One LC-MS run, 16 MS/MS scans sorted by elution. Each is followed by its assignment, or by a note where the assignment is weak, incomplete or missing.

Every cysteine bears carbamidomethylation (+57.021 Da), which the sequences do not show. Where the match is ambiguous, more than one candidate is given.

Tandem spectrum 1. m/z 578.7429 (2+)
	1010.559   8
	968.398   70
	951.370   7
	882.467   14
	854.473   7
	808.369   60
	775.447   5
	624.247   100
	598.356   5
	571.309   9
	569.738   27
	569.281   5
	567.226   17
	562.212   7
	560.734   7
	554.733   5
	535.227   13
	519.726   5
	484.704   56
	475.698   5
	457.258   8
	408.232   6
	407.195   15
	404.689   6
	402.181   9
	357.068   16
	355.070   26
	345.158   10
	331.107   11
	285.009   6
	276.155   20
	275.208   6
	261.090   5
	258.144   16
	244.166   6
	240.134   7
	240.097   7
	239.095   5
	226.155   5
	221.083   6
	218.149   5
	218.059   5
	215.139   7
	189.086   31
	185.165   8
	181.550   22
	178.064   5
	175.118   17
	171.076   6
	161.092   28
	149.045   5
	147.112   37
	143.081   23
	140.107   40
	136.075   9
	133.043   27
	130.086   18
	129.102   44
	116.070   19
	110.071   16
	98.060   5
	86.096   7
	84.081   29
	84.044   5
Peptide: STCK[+56.0262]GCMEK
ID confidence: very likely, 90%
Alternative assignments: nothing close
What each peak is: 624.25 is y5+ | 968.40 is y7+ | 808.37 is y6+ | 484.70 is y7++ | 129.10 is y1-H2O+ | 147.11 is y1+ | 189.09 is b2+ | 84.08 is imm K-NH3 | 161.09 is a2+ | 133.04 is imm C(cam) | 569.74 is prec-H2O++ | 276.16 is y2+ | 130.09 is y1-NH3+ | 567.23 is y4+ | 258.14 is y2-H2O+ | 407.20 is y3+ | 535.23 is y8++ | 331.11 is b3-H2O+ | 345.16 is CK[+56.0262] internal | 402.18 is CK[+56.0262]G internal | 951.37 is y7-NH3+ | 562.21 is CK[+56.0262]GC internal | 404.69 is y6++ | 171.08 is b2-H2O+ | 475.70 is y7-H2O++ | 218.06 is GC internal | 84.04 is imm E-H2O | 261.09 is ME internal

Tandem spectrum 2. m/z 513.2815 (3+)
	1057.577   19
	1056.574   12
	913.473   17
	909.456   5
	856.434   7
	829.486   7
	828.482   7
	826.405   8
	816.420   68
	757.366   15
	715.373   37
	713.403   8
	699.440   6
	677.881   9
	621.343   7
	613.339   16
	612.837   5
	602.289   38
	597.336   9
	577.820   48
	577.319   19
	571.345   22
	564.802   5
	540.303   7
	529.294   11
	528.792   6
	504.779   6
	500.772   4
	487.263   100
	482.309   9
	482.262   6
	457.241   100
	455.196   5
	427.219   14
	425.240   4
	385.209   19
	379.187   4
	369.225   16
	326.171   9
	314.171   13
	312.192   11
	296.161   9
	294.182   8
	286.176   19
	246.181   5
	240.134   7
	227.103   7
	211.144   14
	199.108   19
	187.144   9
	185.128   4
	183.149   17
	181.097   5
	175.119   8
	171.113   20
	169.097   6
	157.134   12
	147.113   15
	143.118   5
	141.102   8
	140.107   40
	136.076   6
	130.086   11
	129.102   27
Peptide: K[+56.0262]EAPPMEKPEVVK
ID confidence: likely, 80%
Alternative assignments: [+56.0262]-KEAPPMEKPEVVK - long shot, 10%
The fragments leave the site open.
What each peak is (top candidate): 129.10 is y1-H2O+ | 571.35 is y5+ | 577.32 is y10++ | 286.18 is y5++ | 385.21 is b3+ | 147.11 is y1+ | 314.17 is b2+ | 1056.57 is y9+ | 157.13 is a1+ | 130.09 is y1-NH3+ | 296.16 is b2-H2O+ | 829.49 is y7+ M+1 | 828.48 is y7+ | 699.44 is y6+ | 528.79 is y9++ | 482.26 is b4+ | 246.18 is y2+ | 612.84 is y11++

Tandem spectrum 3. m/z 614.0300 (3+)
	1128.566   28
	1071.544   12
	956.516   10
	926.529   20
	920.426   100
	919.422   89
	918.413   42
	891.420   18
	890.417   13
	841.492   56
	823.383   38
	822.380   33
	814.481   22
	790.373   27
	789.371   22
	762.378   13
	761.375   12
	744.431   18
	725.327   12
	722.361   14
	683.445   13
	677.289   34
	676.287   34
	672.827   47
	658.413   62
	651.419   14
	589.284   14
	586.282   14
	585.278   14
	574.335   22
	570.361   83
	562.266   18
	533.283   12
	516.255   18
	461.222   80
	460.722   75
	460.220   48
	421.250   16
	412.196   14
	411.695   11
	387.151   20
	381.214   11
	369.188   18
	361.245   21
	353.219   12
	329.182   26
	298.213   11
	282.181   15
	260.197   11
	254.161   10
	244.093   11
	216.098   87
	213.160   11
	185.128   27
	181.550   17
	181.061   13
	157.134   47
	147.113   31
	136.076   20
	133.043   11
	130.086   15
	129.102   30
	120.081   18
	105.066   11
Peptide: AIIKPQYVDQIPK[+56.0262]AAK as its M+1 isotope
ID confidence: very likely, 90%
Alternative assignments: nothing close
What each peak is: 570.36 is y5+ | 157.13 is a2+ | 147.11 is y1+ | 129.10 is y1-H2O+ | 185.13 is b2+ | 814.48 is b7+ | 926.53 is y8+ | 136.08 is imm Y | 130.09 is y1-NH3+ | 651.42 is b6+ | 683.45 is y6+ | 298.21 is b3+

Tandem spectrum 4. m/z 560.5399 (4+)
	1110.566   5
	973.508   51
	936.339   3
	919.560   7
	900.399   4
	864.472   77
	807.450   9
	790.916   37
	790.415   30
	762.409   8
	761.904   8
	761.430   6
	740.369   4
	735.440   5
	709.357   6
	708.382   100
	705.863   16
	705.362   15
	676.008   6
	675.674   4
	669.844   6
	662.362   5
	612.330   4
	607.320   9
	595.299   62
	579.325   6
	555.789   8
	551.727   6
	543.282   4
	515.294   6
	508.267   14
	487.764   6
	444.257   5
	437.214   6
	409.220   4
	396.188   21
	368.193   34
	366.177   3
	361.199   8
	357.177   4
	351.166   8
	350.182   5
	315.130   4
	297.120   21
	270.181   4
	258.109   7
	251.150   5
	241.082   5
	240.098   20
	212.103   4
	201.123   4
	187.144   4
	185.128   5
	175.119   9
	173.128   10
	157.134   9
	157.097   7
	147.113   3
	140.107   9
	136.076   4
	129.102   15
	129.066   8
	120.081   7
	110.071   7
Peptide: no confident match

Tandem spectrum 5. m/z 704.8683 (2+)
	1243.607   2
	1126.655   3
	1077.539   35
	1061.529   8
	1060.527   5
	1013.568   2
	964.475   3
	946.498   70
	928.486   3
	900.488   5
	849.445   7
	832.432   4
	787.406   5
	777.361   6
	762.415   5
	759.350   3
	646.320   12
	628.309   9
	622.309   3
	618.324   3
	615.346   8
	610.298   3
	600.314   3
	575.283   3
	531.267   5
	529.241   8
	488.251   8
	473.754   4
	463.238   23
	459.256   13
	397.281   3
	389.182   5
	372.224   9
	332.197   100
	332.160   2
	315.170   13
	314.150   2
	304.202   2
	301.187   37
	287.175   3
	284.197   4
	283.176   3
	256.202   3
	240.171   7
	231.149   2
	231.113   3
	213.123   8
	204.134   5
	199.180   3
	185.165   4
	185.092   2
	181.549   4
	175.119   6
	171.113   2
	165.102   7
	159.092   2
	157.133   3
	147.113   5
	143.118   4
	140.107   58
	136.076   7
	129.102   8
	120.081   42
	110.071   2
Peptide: FK[+56.0262]MPSFGVSAPGK
ID confidence: very likely, 90%
Alternative assignments: nothing close
What each peak is: 332.20 is b2+ | 946.50 is y10+ | 120.08 is imm F | 301.19 is y3+ | 1077.54 is y11+ | 463.24 is b3+ | 459.26 is y5+ | 315.17 is b2-NH3+ | 372.22 is y4+ | 129.10 is y1-H2O+ | 488.25 is PSFGV internal | 615.35 is y7+ | 849.45 is y9+ | 777.36 is b6-NH3+ | 389.18 is b6-NH3++ | 762.42 is y8+ | 147.11 is y1+ | 204.13 is y2+ | 473.75 is y10++ | 575.28 is PSFGVS internal | 928.49 is y10-H2O+ | 283.18 is y3-H2O+ | 185.09 is PS internal | 332.16 is PSF internal | 304.20 is a2+ | 314.15 is PSF-H2O internal

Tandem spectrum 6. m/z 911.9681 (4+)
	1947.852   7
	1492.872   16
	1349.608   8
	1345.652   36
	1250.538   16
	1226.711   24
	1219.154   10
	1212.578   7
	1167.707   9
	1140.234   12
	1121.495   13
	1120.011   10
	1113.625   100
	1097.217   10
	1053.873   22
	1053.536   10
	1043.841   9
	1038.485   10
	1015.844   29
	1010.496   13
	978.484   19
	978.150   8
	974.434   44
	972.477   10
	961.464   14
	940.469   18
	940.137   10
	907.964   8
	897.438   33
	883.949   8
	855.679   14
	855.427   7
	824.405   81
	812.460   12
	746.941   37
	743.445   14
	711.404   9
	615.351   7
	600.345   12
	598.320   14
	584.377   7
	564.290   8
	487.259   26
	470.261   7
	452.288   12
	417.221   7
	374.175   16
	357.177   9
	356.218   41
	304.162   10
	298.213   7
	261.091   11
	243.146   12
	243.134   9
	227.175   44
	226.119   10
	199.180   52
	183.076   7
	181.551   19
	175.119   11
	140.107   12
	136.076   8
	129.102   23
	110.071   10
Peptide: LLEMILNKPGLK[+56.0262]YKPVCNQVECHPYFNQR
ID confidence: likely, 80%
Alternative assignments: nothing close
What each peak is: 824.41 is y6+ | 199.18 is a2+ | 974.43 is y15++ | 227.18 is b2+ | 356.22 is b3+ | 1345.65 is y21++ | 897.44 is y21+++ | 1015.84 is y24+++ | 487.26 is b4+ | 1053.87 is y25+++ M+1 | 978.48 is y23+++ M+1 | 940.47 is y22+++ M+1 | 1250.54 is y9+ | 374.18 is LEM internal | 743.45 is PGLK[+56.0262]YK internal | 855.68 is y27++++ M+1 | 961.46 is y7+ | 1121.50 is y8+ | 1140.23 is y27+++ | 452.29 is PGLK[+56.0262] internal | 600.35 is b5+ | 243.15 is NK internal | 261.09 is EM internal | 175.12 is y1+ | 1097.22 is y26+++ | 1053.54 is y25+++ | 110.07 is imm H | 1038.49 is y16++ | 940.14 is y22+++ | 1120.01 is y17++ | 243.13 is LE internal | 357.18 is QVE internal | 564.29 is y4+ | 978.15 is y23+++ | 136.08 is imm Y | 1349.61 is y10+ | 1947.85 is y15+ | 298.21 is LK[+56.0262] internal | 615.35 is PGLK[+56.0262]Y internal | 855.43 is y27++++ | 417.22 is y3+

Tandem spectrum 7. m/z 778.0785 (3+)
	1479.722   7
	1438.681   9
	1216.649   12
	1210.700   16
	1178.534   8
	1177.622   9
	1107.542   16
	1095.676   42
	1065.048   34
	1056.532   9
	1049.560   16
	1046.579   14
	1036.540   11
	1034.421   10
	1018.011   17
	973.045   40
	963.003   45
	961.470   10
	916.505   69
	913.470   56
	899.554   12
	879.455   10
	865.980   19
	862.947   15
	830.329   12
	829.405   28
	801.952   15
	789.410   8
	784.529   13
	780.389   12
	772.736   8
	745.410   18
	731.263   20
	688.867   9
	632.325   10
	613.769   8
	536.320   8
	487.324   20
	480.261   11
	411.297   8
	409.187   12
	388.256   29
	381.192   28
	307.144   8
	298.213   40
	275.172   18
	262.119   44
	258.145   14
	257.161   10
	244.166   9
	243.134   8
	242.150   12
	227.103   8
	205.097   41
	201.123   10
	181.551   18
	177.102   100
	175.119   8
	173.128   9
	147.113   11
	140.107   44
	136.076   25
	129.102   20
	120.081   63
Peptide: LK[+56.0262]LEAELGNMQGLVEDFKNK
ID confidence: very likely, 90%
Alternative assignments: nothing close
What each peak is: 120.08 is imm F | 298.21 is b2+ | 129.10 is y1-H2O+ | 1018.01 is y18++ | 1049.56 is y9+ | 780.39 is y6+ | 147.11 is y1+ | 1036.54 is b18++ | 879.46 is y7+ | 961.47 is y17++ | 1177.62 is y10+ | 411.30 is b3+ | 536.32 is y4+ | 1479.72 is y13+

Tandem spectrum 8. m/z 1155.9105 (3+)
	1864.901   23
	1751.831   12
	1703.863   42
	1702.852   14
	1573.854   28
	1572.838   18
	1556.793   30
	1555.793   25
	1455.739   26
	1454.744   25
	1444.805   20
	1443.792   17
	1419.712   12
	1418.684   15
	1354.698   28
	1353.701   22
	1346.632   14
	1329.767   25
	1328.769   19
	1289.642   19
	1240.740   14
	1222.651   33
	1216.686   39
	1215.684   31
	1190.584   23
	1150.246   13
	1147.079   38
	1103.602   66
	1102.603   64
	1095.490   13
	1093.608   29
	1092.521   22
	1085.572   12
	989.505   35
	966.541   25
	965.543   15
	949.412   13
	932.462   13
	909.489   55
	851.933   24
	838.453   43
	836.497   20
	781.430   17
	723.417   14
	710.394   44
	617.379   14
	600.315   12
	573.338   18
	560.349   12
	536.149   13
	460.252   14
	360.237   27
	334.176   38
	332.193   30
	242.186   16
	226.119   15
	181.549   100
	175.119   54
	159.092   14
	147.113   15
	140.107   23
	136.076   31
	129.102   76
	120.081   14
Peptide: IKWGDAGAEYVVESTGVFTTMEK[+56.0262]AGAHLQGGAK as its M+1 isotope
ID confidence: very likely, 90%
Alternative assignments: nothing close
What each peak is: 129.10 is y1-H2O+ | 909.49 is y10+ | 710.39 is y7+ | 838.45 is y9+ | 1703.86 is y16+ M+1 | 1222.65 is y12+ | 136.08 is imm Y | 1556.79 is y15+ M+1 | 332.19 is y4+ | 1093.61 is y11+ | 1354.70 is y13+ M+1 | 1455.74 is y14+ M+1 | 1555.79 is y15+ | 1454.74 is y14+ | 851.93 is y16++ | 1190.58 is b11+ | 1353.70 is y13+ | 1289.64 is b12+ | 573.34 is y6+ | 781.43 is y8+ | 242.19 is b2+ | 147.11 is y1+ | 1418.68 is b13+ | 120.08 is imm F | 1702.85 is y16+ | 159.09 is imm W | 460.25 is y5+ | 600.32 is b5+

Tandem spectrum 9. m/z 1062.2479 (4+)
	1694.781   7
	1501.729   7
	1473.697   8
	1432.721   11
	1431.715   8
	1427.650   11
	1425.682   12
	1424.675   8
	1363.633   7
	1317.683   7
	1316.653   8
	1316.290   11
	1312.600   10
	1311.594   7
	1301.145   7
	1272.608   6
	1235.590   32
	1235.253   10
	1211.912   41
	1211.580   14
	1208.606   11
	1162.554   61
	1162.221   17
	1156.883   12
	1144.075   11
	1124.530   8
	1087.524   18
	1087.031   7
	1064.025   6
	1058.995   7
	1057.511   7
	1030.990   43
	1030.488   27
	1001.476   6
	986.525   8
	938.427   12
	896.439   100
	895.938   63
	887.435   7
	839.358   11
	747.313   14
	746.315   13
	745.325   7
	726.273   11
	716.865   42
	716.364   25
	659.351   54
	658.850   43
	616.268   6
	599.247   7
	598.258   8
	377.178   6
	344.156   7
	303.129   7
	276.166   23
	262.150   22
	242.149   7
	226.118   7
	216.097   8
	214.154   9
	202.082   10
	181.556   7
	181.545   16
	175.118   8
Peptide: SNTGGQAFPQCVFDHWQILPGDPFDN[+0.9840]SSRPSQVVAETR
ID confidence: toss-up, 40%
Alternative assignments: nothing close
What each peak is: 896.44 is y16++ M+1 | 895.94 is y16++ | 659.35 is y12++ M+1 | 1030.99 is y19++ M+1 | 658.85 is y12++ | 716.87 is y13++ M+1 | 1030.49 is y19++ | 716.36 is y13++ | 276.17 is y2+ | 1087.52 is y20++ M+1 | 747.31 is PQCVFD internal | 746.32 is b8-NH3+ | 1432.72 is y13+ M+1 | 202.08 is b2+ | 216.10 is TGG internal | 175.12 is y1+ | 1431.72 is y13+ | 986.53 is y9+ | 598.26 is b7-H2O+ | 1087.03 is y20++ | 344.16 is TGGQ internal | 599.25 is b7-NH3+ | 303.13 is b3+ | 745.33 is b8-H2O+ | 616.27 is b7+

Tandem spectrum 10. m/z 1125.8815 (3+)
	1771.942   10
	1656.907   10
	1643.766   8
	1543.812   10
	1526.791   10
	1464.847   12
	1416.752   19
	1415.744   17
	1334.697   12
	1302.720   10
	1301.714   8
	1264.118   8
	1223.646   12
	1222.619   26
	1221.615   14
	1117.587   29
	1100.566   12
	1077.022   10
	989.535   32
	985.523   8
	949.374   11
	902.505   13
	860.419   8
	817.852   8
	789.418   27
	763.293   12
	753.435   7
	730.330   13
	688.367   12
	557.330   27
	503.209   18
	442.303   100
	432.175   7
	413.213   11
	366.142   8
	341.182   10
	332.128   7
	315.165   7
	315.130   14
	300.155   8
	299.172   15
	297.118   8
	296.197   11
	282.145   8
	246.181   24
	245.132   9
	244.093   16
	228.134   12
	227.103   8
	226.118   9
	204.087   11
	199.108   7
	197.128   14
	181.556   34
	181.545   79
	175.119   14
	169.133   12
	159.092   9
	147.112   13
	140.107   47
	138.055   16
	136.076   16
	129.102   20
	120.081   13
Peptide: STNEAMEWMNNK[+56.0262]LNLQNK[+56.0262]QSLTMDPVVK
ID confidence: very likely, 90%
Alternative assignments: nothing close
What each peak is: 442.30 is y4+ | 989.54 is y9+ | 1117.59 is y10+ | 557.33 is y5+ | 789.42 is y7+ | 246.18 is y2+ | 129.10 is y1-H2O+ | 1416.75 is y12+ M+1 | 503.21 is b5+ | 1415.74 is y12+ | 315.13 is NEA internal | 902.51 is y8+ | 147.11 is y1+ | 1100.57 is y10-NH3+ | 688.37 is y6+ | 763.29 is b7+ | 296.20 is PVV internal | 413.21 is NNK[+56.0262] internal | 949.37 is b8+ | 1302.72 is y11+ M+1 | 1526.79 is y13-NH3+ | 1543.81 is y13+ | 1656.91 is y14+ | 159.09 is imm W | 1301.71 is y11+ | 297.12 is NEA-H2O internal | 432.18 is b4+ | 332.13 is EAM internal

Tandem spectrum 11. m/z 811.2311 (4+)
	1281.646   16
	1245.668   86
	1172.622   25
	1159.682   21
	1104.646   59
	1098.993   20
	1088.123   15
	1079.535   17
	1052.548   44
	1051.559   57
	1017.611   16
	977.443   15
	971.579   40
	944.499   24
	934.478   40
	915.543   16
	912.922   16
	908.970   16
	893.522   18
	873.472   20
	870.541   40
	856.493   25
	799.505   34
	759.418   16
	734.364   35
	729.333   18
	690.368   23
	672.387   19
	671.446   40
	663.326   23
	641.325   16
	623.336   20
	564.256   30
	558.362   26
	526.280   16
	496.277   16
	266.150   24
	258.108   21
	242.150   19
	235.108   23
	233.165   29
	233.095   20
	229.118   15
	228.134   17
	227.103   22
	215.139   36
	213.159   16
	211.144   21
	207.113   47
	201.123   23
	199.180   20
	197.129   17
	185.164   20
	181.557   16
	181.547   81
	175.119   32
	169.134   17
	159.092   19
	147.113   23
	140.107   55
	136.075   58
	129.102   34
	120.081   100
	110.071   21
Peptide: LVNLQHLDLLNNKLVTLPVSFAQLK[+56.0262]NLK
ID confidence: toss-up, 40%
Alternative assignments: nothing close
What each peak is: 120.08 is imm F | 1104.65 is y9+ | 971.58 is b17++ | 870.54 is y7+ | 671.45 is y5+ | 129.10 is y1-H2O+ | 799.51 is y6+ | 558.36 is y4+ | 147.11 is y1+ | 110.07 is imm H | 1159.68 is b10+ | 185.16 is a2+ | 213.16 is b2+ | 1017.61 is y8+

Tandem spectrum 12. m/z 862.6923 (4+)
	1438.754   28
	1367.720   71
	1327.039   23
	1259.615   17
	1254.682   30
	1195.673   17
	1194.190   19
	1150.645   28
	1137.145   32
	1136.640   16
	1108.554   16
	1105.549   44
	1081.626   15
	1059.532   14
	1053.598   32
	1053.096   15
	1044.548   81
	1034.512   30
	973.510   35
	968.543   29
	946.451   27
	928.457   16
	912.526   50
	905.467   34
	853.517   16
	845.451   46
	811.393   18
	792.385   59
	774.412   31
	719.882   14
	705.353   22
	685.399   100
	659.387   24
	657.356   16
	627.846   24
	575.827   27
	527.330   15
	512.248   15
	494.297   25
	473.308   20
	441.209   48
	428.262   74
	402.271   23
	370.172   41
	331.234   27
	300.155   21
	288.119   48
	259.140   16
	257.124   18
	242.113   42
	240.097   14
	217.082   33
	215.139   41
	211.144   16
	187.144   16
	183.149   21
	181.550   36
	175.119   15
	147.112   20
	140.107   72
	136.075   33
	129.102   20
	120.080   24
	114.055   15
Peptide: SIQFVDWCPTGFK[+56.0262]VGINYQPPTVVPGGDLAK as its M+1 isotope
ID confidence: toss-up, 40%
Alternative assignments: nothing close
What each peak is: 136.08 is imm Y | 1053.60 is y11+ | 1150.65 is y12+ | 575.83 is y12++ | 331.23 is y3+ | 120.08 is imm F | 129.10 is y1-H2O+ | 147.11 is y1+ | 657.36 is y7+

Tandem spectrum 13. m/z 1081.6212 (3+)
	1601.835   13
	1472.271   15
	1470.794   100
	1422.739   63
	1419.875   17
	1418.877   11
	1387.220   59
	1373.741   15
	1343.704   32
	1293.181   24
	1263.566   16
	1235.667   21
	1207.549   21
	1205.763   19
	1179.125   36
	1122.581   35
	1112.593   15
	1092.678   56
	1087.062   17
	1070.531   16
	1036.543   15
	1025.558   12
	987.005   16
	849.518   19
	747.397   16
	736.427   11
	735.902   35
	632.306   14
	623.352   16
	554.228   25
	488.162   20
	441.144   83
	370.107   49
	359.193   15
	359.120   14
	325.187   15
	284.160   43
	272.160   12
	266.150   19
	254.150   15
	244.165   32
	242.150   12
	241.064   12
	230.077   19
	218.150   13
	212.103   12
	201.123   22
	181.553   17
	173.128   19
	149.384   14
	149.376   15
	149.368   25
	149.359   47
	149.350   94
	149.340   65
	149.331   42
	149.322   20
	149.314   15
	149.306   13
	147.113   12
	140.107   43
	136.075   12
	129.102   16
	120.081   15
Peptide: NDEELN[+0.9840]K[+56.0262]LLGKVTIAQGGVLPNIQAVLLPK as its M+1 isotope
ID confidence: long shot, 25%
Alternative assignments: NDEELNK[+56.0262]LLGKVTIAQ[+0.9840]GGVLPNIQAVLLPK as its M+1 isotope - long shot, 10%
What each peak is (top candidate): 1092.68 is y10+ | 244.17 is y2+ | 488.16 is b4+ | 230.08 is b2+ | 1205.76 is y11+ | 1419.88 is y14+ M+1 | 129.10 is y1-H2O+ | 747.40 is b13-H2O++ | 359.12 is b3+ | 147.11 is y1+ | 1418.88 is y14+

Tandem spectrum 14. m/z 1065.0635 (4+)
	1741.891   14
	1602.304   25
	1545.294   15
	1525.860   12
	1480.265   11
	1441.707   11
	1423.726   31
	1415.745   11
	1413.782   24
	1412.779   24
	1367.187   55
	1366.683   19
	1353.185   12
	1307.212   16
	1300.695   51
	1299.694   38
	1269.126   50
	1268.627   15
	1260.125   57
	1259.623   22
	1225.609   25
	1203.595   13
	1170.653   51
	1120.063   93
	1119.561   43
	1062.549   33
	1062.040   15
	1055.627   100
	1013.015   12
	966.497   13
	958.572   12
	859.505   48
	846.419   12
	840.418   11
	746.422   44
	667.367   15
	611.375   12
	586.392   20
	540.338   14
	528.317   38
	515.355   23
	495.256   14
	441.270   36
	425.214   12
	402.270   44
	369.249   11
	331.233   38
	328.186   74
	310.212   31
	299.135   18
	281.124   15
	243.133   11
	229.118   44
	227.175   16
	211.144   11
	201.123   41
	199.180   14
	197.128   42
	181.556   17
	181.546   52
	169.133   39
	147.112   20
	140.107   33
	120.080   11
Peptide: DIVLVAYSALGSHREEPWVDPNSPVLLEDPVLCALAK[+56.0262]K
ID confidence: very likely, 90%
Alternative assignments: nothing close
What each peak is: 1055.63 is y9+ | 1120.06 is b20++ M+1 | 328.19 is b3+ | 1260.13 is b23-H2O++ M+1 | 1367.19 is b25++ M+1 | 1170.65 is y10+ | 1300.70 is y11+ M+1 | 859.51 is y7+ | 402.27 is y3+ | 229.12 is b2+ | 746.42 is y6+ | 1119.56 is b20++ | 197.13 is PV internal | 201.12 is a2+ | 169.13 is PV-CO internal | 1299.69 is y11+ | 331.23 is y2+ | 528.32 is y9++ | 441.27 is b4+ | 1062.55 is b19++ M+1 | 310.21 is PVL internal | 1413.78 is y12+ M+1 | 1412.78 is y12+ | 515.36 is y4+ | 1259.62 is b23-H2O++ | 147.11 is y1+ | 586.39 is y5+ | 1366.68 is b25++ | 299.14 is PNS internal | 227.18 is LL internal | 1062.04 is b19++ | 1268.63 is b23++ | 281.12 is PNS-H2O internal | 667.37 is PVLLED internal | 495.26 is PNSPV internal | 540.34 is b5+ | 199.18 is LL-CO internal | 611.38 is b6+ | 958.57 is y8+ | 1525.86 is y13+ | 369.25 is LAK[+56.0262] internal | 243.13 is LE internal

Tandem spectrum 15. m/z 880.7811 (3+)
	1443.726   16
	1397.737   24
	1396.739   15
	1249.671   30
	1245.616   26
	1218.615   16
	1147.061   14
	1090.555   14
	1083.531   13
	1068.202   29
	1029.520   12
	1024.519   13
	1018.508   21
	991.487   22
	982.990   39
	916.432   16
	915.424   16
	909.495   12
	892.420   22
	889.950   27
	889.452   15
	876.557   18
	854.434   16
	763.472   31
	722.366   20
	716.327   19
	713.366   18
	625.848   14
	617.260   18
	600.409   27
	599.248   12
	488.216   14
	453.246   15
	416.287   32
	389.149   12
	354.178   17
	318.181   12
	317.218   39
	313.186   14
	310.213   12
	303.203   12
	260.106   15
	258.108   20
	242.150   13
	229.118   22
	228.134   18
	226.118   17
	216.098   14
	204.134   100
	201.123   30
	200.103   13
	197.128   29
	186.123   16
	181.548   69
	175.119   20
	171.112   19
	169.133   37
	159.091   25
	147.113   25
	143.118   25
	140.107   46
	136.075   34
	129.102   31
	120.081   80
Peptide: EVMQEVAQLSQFDEELYK[+56.0262]VIGK as its M+1 isotope
ID confidence: very likely, 90%
Alternative assignments: nothing close
What each peak is: 204.13 is y2+ | 120.08 is imm F | 317.22 is y3+ | 136.08 is imm Y | 416.29 is y4+ | 763.47 is y6+ | 129.10 is y1-H2O+ | 201.12 is a2+ | 1249.67 is y10+ | 600.41 is y5+ | 147.11 is y1+ | 1397.74 is y11+ M+1 | 229.12 is b2+ | 716.33 is b6+ | 617.26 is b5+ | 876.56 is y7+ | 916.43 is b8+ M+1 | 1218.62 is b20++ | 915.42 is b8+ | 186.12 is y2-H2O+ | 1396.74 is y11+ | 488.22 is b4+ | 313.19 is AQL internal | 389.15 is MQE internal | 599.25 is b5-H2O+

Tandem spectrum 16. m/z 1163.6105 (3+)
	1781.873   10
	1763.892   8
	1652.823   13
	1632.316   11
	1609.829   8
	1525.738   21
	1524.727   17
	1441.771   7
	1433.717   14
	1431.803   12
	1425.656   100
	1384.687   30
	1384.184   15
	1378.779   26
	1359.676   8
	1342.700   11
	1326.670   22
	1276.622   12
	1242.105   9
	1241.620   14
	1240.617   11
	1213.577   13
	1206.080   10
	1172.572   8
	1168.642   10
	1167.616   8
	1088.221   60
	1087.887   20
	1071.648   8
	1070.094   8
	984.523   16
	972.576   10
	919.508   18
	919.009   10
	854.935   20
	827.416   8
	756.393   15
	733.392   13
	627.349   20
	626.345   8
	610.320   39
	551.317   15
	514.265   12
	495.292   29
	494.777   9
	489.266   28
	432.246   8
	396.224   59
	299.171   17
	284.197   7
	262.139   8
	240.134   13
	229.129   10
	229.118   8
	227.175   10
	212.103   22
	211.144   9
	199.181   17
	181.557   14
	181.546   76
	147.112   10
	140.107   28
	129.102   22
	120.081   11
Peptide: ILPNK[+56.0262]VDPLVSLMMVEKVPDSTYEMIGGLDK as its M+1 isotope
ID confidence: toss-up, 40%
Alternative assignments: nothing close
What each peak is: 1425.66 is y13+ | 1088.22 is y29+++ M+1 | 396.22 is PNK[+56.0262] internal | 610.32 is PNK[+56.0262]VD internal | 1384.69 is y25++ M+1 | 495.29 is PNK[+56.0262]V internal | 489.27 is y5+ | 1326.67 is y24++ | 129.10 is y1-H2O+ | 1525.74 is y14+ M+1 | 1087.89 is y29+++ | 1524.73 is y14+ | 199.18 is a2+ | 1384.18 is y25++ | 1433.72 is y26++ | 1213.58 is y11+ | 1652.82 is y15+ | 733.39 is y7+ | 147.11 is y1+ | 1781.87 is y16+ | 227.18 is b2+ | 432.25 is y4+ | 262.14 is y2+

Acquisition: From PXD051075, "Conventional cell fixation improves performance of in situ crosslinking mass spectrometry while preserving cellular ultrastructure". The study's record names Escherichia coli and Homo sapiens. Sample details: strain: A549; material: cells; treatment: no fixation; dose: 1 mM labeling reagent; time: 30 min labeling; medium: Ham's F-12K with 10% FBS. Peptides were generated by digestion with trypsin. Spectra were acquired by HCD fragmentation; the instrument was Orbitrap Eclipse.